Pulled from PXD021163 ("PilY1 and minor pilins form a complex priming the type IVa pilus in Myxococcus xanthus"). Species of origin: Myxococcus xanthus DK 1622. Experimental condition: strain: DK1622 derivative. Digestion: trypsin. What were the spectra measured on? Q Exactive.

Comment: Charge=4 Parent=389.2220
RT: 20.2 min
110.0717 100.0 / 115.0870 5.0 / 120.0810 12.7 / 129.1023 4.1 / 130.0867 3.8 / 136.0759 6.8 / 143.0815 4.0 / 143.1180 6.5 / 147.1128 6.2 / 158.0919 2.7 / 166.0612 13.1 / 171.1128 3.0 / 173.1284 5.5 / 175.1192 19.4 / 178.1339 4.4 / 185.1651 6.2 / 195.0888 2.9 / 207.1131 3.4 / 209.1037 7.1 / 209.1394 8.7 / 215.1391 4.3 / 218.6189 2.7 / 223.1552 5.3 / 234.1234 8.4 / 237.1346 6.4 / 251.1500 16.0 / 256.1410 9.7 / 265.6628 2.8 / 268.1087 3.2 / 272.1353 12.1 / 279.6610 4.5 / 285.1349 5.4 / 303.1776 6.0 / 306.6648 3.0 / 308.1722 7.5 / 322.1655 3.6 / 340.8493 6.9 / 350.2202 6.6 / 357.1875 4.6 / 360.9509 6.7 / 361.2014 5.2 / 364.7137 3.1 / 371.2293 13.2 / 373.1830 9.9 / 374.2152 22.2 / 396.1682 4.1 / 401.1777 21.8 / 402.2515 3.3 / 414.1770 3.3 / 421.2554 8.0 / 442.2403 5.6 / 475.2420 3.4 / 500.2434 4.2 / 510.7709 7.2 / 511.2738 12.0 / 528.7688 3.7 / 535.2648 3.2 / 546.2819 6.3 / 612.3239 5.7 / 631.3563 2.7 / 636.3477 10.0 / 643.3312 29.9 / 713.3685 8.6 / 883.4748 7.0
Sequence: LHVLAHGLTTHAQR
ID confidence: 99%
Molecular formula: C68H112N24O18; Calculated mass: 1552.8586 Da; Bond coverage: 12 of 13; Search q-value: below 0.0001; Protein match: Co-chaperone DjlA N-terminal domain-containing protein (MXAN_5979, Q1CZQ9); Residues: 215-228
Marked peaks:
110.0717 100.0 [immonium H] / 115.0870 5.0 [?] / 120.0810 12.7 [?] / 129.1023 4.1 [?] / 130.0867 3.8 [?] / 136.0759 6.8 [?] / 143.0815 4.0 [?] / 143.1180 6.5 [int(GL-CO)] / 147.1128 6.2 [?] / 158.0919 2.7 [y1-NH3] / 166.0612 13.1 [?] / 171.1128 3.0 [int(GL)] / 173.1284 5.5 [?] / 175.1192 19.4 [y1] / 178.1339 4.4 [?] / 185.1651 6.2 [?] / 195.0888 2.9 [int(HG)] / 207.1131 3.4 [?] / 209.1037 7.1 [int(AH)] / 209.1394 8.7 [int(HV-CO)] / 215.1391 4.3 [int(LT)] / 218.6189 2.7 [?] / 223.1552 5.3 [a2] / 234.1234 8.4 [?] / 237.1346 6.4 [int(HV)] / 251.1500 16.0 [b2] / 256.1410 9.7 [y4++] / 265.6628 2.8 [?] / 268.1087 3.2 [?] / 272.1353 12.1 [?] / 279.6610 4.5 [?] / 285.1349 5.4 [?] / 303.1776 6.0 [y2] / 306.6648 3.0 [y5++] / 308.1722 7.5 [int(HGL)] / 322.1655 3.6 [?] / 340.8493 6.9 [y9+++] / 350.2202 6.6 [b3] / 357.1875 4.6 [y6++] / 360.9509 6.7 [y13++++] / 361.2014 5.2 [y13++++ 13C] / 364.7137 3.1 [b7++] / 371.2293 13.2 [?] / 373.1830 9.9 [?] / 374.2152 22.2 [y3] / 396.1682 4.1 [?] / 401.1777 21.8 [?] / 402.2515 3.3 [?] / 414.1770 3.3 [?] / 421.2554 8.0 [b8++] / 442.2403 5.6 [y8++] / 475.2420 3.4 [?] / 500.2434 4.2 [?] / 510.7709 7.2 [y9++] / 511.2738 12.0 [y4] / 528.7688 3.7 [?] / 535.2648 3.2 [?] / 546.2819 6.3 [?] / 612.3239 5.7 [y5] / 631.3563 2.7 [?] / 636.3477 10.0 [?] / 643.3312 29.9 [?] / 713.3685 8.6 [y6] / 883.4748 7.0 [y8]
Likely also present: RDEVEFHPAYHR (4+), giving 272.14 is b2, 401.18 is b3, 475.24 is y3, 500.24 is b4, 546.28 is y4, 643.33 is y5